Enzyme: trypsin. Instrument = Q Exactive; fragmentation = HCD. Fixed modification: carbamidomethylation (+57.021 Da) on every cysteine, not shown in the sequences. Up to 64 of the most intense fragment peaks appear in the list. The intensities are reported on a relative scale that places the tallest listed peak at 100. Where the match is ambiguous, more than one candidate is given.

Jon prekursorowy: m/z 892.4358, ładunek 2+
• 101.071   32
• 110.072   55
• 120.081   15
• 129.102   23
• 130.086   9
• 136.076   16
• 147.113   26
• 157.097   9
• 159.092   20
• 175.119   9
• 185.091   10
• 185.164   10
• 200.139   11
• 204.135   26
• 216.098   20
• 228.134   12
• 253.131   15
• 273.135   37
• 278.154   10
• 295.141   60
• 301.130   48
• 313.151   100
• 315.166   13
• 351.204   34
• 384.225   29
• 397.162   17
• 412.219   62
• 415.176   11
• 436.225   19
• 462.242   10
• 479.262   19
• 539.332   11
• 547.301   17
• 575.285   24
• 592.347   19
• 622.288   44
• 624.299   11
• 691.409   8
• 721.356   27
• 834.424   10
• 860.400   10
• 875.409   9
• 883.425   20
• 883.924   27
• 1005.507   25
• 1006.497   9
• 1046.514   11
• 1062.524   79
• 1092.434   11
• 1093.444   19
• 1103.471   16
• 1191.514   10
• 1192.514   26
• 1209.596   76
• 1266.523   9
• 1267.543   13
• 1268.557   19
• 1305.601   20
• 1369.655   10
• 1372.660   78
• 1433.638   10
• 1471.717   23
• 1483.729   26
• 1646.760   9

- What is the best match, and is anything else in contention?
  PSQVYFGGNIVGESAMK
Match probability: 0.99

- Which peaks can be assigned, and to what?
  imm(Q): 101.07
imm(F): 120.08
y1-18: 129.10
y1-17: 130.09
imm(Y): 136.08
y1: 147.11
a2: 157.10
b2: 185.09
internal QV-28: 200.14
internal SQ: 216.10
internal QV: 228.13
y2: 278.15
b3-18: 295.14
b3: 313.15
internal SQV: 315.17
a4: 384.23
b4: 412.22
y4: 436.23
b5: 575.29
y6: 622.29
y7: 721.36
parent-17^2: 883.92
y10: 1005.51
y11: 1062.52
y12: 1209.60
y13: 1372.66
y14: 1471.72

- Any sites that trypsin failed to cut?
  Zero missed sites.